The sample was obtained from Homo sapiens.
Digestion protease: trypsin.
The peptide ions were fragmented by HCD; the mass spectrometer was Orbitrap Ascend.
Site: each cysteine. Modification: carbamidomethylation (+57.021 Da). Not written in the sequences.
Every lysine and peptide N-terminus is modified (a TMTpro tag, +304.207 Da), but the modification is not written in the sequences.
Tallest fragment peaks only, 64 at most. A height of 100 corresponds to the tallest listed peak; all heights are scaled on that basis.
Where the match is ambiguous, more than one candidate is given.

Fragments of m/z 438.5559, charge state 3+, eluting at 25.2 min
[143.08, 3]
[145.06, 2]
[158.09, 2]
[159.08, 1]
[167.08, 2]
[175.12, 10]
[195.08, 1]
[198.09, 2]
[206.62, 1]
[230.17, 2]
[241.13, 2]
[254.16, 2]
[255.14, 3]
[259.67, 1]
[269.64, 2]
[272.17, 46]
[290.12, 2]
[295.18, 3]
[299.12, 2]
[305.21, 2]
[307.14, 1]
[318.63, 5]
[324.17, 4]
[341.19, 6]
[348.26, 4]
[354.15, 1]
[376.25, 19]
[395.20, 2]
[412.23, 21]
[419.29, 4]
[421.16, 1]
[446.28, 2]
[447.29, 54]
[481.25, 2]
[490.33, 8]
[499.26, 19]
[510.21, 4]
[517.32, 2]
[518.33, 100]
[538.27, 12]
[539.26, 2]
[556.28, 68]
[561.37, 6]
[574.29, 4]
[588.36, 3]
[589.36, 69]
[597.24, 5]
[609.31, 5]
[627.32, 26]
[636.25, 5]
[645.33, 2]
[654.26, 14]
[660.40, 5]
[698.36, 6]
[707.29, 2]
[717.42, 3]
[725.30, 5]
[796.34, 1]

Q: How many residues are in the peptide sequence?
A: Peptide length = 11 residues.

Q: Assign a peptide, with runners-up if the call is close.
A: AAAAAGSAS(ph)PR
Confidence: 0.99
Other contenders: none

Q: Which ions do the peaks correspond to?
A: internal AA 143.08, internal GS 145.06, y_1-NH3 158.09, internal SA 159.08, y_1 175.12, y_4-H3PO4^2+ 206.62, y_2-H2O 254.16, y_2-NH3 255.14, y_2 272.17, y_5-H2O^2+ 290.12, y_5^2+ 299.12, tag ion 305.21, y_6-H2O^2+ 318.63, y_3-H3PO4 341.19, a_1 348.26, y_7-H2O^2+ 354.15, b_1 376.25, y_4-H3PO4 412.23, a_2 419.29, y_3-H2O 421.16, b_2 447.29, a_3 490.33, y_5-H3PO4 499.26, y_4 510.21, b_3 518.33, y_6-H3PO4 556.28, a_4 561.37, b_4 589.36, y_5 597.24, y_7-H3PO4 627.32, y_6-H2O 636.25, y_6 654.26, b_5 660.40, y_8-H3PO4 698.36, y_7-H2O 707.29, b_6 717.42, y_7 725.30, y_8 796.34

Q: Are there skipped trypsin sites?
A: None were missed.